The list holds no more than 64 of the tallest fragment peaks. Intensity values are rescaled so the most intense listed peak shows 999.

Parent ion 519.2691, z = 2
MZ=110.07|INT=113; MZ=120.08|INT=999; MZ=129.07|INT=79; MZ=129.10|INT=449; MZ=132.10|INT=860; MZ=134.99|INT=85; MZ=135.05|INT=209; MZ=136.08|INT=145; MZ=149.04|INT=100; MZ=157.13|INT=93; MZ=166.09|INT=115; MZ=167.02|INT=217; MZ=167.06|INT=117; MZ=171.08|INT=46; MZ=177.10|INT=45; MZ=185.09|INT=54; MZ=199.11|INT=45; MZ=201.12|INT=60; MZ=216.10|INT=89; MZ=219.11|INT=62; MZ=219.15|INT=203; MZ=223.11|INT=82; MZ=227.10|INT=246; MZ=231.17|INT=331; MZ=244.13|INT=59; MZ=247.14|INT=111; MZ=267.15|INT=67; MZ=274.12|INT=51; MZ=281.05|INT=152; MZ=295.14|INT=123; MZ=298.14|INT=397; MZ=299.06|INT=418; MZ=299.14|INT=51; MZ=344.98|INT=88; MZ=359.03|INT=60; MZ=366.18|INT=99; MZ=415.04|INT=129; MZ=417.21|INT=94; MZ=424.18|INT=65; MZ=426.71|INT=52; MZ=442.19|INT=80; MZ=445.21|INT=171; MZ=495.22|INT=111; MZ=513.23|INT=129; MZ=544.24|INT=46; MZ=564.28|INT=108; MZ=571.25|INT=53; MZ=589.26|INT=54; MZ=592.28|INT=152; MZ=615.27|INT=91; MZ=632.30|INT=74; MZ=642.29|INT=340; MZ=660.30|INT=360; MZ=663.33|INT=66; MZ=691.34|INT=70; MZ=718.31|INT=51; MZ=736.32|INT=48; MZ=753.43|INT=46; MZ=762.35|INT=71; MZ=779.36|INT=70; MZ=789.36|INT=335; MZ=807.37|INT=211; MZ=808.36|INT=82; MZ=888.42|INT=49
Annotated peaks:
132.10: y(1)+ +L
231.17: y(2)+ +V
129.07: b(2)+ +AG
216.10: b(3)+ +S
442.19: b(5)+ +PE
513.23: b(6)+ +A
660.30: b(7)+ +F
807.37: b(8)+ +F
424.18: b(5)-H2O+
495.22: b(6)-H2O+
642.29: b(7)-H2O+
789.36: b(8)-H2O+
632.30: a(7)+
185.09: int SP
199.11: int PE-CO
219.11: int AF
219.15: int FV-CO
227.10: int PE
247.14: int FV
267.15: int FF-CO
295.14: int FF
298.14: int PEA
366.18: int AFF
445.21: int PEAF
592.28: int PEAFF
120.08: imm. F
Match: AGSPEAFFVL, 0.99
Theoretical neutral mass: 1036.5229 Da; Precursor mass error: +0.7 ppm; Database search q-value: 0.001; From protein: Mannose-1-phosphate guanylyltransferase regulatory subunit alpha (GMPPA, Q96IJ6); Protein's organism: Homo sapiens; Precursor neutral mass: 1036.524 Da; Order taken from the database: A1-G2, P4-E5

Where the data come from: The study's record names Escherichia coli and Homo sapiens. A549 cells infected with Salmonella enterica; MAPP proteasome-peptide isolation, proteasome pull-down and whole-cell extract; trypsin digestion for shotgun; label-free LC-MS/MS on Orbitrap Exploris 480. Experimental condition: strain: A549; material: cells. There was no protease digestion in this experiment. The mass spectrometer used was Orbitrap Exploris 480, with HCD as the fragmentation method.